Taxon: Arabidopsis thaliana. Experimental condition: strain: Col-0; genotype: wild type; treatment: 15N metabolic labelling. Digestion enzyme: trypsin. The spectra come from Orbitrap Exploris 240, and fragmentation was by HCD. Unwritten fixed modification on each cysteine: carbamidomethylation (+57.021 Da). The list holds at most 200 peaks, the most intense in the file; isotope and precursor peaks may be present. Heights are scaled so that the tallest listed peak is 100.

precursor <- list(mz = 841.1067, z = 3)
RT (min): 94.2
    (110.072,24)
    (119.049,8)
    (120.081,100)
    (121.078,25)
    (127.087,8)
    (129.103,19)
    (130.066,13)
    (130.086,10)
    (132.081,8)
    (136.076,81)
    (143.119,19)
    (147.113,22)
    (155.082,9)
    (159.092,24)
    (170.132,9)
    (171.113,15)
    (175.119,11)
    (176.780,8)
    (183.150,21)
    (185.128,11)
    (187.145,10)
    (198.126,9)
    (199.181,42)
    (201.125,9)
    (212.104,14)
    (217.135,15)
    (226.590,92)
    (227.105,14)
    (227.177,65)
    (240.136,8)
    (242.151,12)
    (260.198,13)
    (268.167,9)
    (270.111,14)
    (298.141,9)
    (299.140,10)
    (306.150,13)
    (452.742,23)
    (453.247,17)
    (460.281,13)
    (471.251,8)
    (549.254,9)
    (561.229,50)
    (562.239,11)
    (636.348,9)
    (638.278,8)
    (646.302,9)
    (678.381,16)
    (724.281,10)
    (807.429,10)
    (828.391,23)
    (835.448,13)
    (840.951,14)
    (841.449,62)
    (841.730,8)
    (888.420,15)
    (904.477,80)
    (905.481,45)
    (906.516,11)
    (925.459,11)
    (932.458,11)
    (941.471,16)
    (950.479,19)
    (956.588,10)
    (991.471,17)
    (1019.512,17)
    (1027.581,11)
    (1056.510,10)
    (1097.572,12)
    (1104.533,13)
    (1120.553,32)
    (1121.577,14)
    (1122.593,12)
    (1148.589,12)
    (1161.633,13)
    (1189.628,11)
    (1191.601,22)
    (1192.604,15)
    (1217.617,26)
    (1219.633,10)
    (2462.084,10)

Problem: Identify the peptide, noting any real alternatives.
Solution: LLYPGGSFDPLGLATDPEAFAELK
Reliability: 0.99

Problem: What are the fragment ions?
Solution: 120.081 [imm. F], 136.076 [imm. Y], 904.477 [y8+], 227.177 [b2+], 561.229 [int PGGSFD], 905.481 [y8+ 13C], 199.181 [a2+], 1120.553 [y10+], 1217.617 [b12+], 452.742 [y8++], 147.113 [y1+], 1191.601 [y11+], 950.479 [b9+], 129.103 [y1-H2O+], 143.119 [int LG-CO], 453.247 [y8++ 13C], 1019.512 [y9+], 678.381 [y6+], 171.113 [int LG], 1192.604 [y11+ 13C], 227.105 [int PE], 212.104 [int PGG], 835.448 [b8+], 260.198 [y2+], 460.281 [y4+], 242.151 [int GLA], 932.458 [b9-H2O+], 1189.628 [a12+], 185.128 [int LA], 807.429 [y7+], 130.086 [y1-NH3+], 268.167 [int PLG], 155.082 [int PG], 298.141 [int PEA], 127.087 [int PG-CO]

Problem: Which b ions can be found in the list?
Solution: b2, b8, b9 and b12.

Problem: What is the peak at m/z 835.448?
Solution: Ion: b8+. m/z: 835.448. Corresponds to the first 8 residues (LLYPGGSF), charge 1+.